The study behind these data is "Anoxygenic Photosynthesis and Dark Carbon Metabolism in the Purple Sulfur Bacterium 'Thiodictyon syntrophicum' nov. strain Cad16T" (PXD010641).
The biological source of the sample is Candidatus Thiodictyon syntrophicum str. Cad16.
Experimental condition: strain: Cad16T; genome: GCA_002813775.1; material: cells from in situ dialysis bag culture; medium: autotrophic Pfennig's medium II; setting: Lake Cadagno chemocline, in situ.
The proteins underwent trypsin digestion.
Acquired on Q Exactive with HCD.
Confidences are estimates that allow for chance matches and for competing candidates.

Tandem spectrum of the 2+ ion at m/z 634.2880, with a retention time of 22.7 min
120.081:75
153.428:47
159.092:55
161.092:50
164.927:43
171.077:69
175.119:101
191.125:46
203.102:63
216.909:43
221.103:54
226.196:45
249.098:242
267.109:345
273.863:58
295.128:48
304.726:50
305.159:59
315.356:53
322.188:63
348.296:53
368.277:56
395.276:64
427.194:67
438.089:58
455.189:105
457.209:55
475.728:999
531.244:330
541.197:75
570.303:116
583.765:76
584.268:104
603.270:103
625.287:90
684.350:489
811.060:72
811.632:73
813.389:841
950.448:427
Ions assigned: 120.081 (immonium F) | 161.092 (a(2)) | 171.077 (b(2)-H2O) | 175.119 (y(1)) | 249.098 (internal-EH-H2O) | 267.109 (internal-EH) | 305.159 (y(2)-NH3) | 322.188 (y(2)) | 427.194 (a(4)) | 455.189 (b(4)) | 475.728 (y(7)++) | 531.244 (y(8)-H2O++) | 570.303 (y(4)) | 583.765 (y(9)++) | 584.268 (y(9)++ M+1) | 625.287 (precursor-H2O++) | 684.350 (y(5)) | 813.389 (y(6)) | 950.448 (y(7))
Proposed peptides:
1. TSEHENTFFR - firm, 99%
PTMs: none; Elemental formula: C55H78N16O19; Calculated monoisotopic mass: 1266.5629 Da; Mass error: -1.2 ppm; Share of listed intensity explained: 79%; Protein: Reaction center protein L chain (THSYN_31125, A0A2K8UIJ7); Residues: 209-218; Precursor neutral mass: 1266.561 Da; Residues whose order the peaks leave open: S2-E3, T7-F8